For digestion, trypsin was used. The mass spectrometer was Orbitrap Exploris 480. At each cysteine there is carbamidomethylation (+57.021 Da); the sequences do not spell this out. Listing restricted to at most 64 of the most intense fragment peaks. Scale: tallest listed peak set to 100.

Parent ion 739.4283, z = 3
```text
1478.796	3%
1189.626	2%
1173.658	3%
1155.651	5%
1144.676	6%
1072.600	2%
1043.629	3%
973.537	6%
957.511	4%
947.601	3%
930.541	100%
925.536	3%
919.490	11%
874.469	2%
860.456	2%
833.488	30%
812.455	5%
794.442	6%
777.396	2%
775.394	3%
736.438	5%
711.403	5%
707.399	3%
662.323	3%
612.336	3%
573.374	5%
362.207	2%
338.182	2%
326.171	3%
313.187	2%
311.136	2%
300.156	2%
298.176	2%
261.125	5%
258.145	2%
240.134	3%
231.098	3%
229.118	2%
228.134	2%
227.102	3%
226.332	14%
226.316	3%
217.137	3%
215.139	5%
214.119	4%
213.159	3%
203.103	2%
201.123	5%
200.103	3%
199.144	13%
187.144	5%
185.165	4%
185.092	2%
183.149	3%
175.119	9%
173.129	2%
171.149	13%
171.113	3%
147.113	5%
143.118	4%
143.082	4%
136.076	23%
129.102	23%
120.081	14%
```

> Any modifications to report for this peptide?
No, none to report.

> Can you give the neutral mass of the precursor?
Using (m/z − 1.00728) × 3, the mass is 2215.263 Da.

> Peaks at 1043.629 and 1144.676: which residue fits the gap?
Measured gap 101.047 versus residue mass 101.048: a match to threonine (T).

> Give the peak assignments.
y1 +R: 175.12
y5: 573.37
y6 +Y: 736.44
y7 +P: 833.49
y8 +P: 930.54
y9 +L: 1043.63
y10 +T: 1144.68
b2 +VV: 199.14
b3 +Y: 362.21
b8: 860.46
b9 +L: 973.54
b10 +V: 1072.60
b11 +T: 1173.66
b11-H2O: 1155.65
a2: 171.15
int(VT-CO): 173.13
int(PS): 185.09
int(LV-CO): 185.17
int(TL-CO): 187.14
int(VT): 201.12
int(LV): 213.16
int(TL): 215.14
int(DL): 229.12
int(YP): 261.13
int(ADL): 300.16
int(PSK): 313.19
int(PSKADL): 612.34
Imm-Y: 136.08

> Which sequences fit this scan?
VVYPSKADLVTLPPYVTVVR (confident)